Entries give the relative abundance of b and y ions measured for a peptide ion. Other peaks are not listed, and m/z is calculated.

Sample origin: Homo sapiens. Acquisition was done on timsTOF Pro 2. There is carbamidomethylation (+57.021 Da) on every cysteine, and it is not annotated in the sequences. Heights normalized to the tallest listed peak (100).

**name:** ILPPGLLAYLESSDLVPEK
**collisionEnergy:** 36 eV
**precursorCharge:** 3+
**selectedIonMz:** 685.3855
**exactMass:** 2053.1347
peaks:
373.208; 93 y3
591.386; 51 b6
775.508; 100 b8
874.452; 51 y8
914.491; 85 y17^2+
938.571; 78 b9
1051.655; 75 b10
1116.578; 82 y10

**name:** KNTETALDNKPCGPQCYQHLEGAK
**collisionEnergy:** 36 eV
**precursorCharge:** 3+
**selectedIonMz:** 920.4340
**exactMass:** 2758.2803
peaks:
473.235; 64 b4
517.298; 39 y5
654.357; 35 y6
686.830; 6 b12^2+
782.416; 51 y7
822.867; 100 y14^2+
873.431; 13 b8
943.935; 86 y16^2+
987.474; 40 b9
1053.473; 47 b18^2+
1093.510; 54 y19^2+
1115.569; 32 b10
1144.033; 55 y20^2+
1271.576; 39 b22^2+

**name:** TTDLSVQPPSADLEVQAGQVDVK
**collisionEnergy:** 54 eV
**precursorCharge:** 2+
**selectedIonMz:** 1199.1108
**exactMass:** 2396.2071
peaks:
318.130; 36 b3
361.208; 100 y3
431.214; 96 b4
518.246; 43 b5
617.314; 57 b6
645.357; 15 y6
716.394; 31 y7
745.373; 47 b7
939.478; 50 b9
1072.563; 34 y10
1097.547; 54 b11
1652.849; 29 y16

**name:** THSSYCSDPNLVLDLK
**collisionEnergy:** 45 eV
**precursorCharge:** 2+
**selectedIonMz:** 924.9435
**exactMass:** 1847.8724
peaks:
326.146; 83 b3
413.178; 100 b4
587.376; 60 y5
700.460; 61 y6
736.272; 63 b6
823.304; 84 b7
911.556; 74 y8
938.331; 39 b8
1026.583; 40 y9
1113.615; 53 y10

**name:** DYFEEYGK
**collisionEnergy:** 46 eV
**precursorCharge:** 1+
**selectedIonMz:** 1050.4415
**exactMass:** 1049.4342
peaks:
204.134; 82 y2
279.098; 90 b2
367.198; 54 y3
426.166; 63 b3
496.240; 92 y4
555.209; 43 b4
625.283; 57 y5
684.251; 65 b5
772.351; 56 y6
847.314; 37 b6
904.336; 54 b7
935.415; 100 y7

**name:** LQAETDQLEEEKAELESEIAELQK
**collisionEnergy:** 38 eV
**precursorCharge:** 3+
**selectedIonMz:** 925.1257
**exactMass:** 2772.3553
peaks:
242.150; 55 b2
313.187; 49 b3
388.255; 86 y3
442.230; 15 b4
588.335; 59 y5
658.304; 60 b6
701.419; 42 y6
743.357; 100 b13^2+
744.401; 59 y13^2+
786.363; 48 b7
807.878; 47 b14^2+
808.923; 48 y14^2+
830.462; 57 y7
864.420; 65 b15^2+
873.444; 75 y15^2+
899.447; 34 b8
917.494; 35 y8
928.942; 37 b16^2+
937.965; 93 y16^2+
972.458; 85 b17^2+
994.507; 62 y17^2+
1036.979; 56 b18^2+
1046.536; 25 y9
1093.521; 48 b19^2+
1116.050; 58 y19^2+
1159.620; 53 y10
1166.574; 30 y20^2+
1231.095; 23 y21^2+
1250.103; 28 b22^2+
1266.614; 67 y22^2+
1288.663; 34 y11
1330.643; 52 y23^2+
1359.700; 74 y12

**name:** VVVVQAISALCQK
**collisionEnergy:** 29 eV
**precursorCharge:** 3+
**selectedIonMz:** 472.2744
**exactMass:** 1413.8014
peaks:
435.202; 77 y3
525.340; 49 b5
548.286; 75 y4
596.377; 44 b6
619.323; 38 y5
706.355; 100 y6
819.439; 34 y7
890.476; 56 y8
1018.535; 13 y9

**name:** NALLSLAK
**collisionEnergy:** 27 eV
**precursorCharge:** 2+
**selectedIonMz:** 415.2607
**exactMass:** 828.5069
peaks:
218.150; 62 y2
331.234; 23 y3
418.266; 40 y4
531.350; 100 y5
644.434; 53 y6
715.471; 38 y7

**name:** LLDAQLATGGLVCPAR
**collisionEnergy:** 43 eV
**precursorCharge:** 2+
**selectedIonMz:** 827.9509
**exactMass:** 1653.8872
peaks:
227.175; 18 b2
342.202; 42 b3
343.209; 26 y3
413.239; 24 b4
503.239; 47 y4
541.298; 84 b5
602.308; 31 y5
654.382; 47 b6
715.392; 17 y6
725.419; 19 b7
772.413; 14 y7
826.467; 11 b8
829.435; 83 y8
883.488; 11 b9
930.483; 72 y9
940.510; 17 b10
1001.520; 100 y10
1053.594; 9 b11
1114.604; 40 y11
1152.662; 12 b12
1242.662; 14 y12
1313.699; 8 y13
1428.726; 18 y14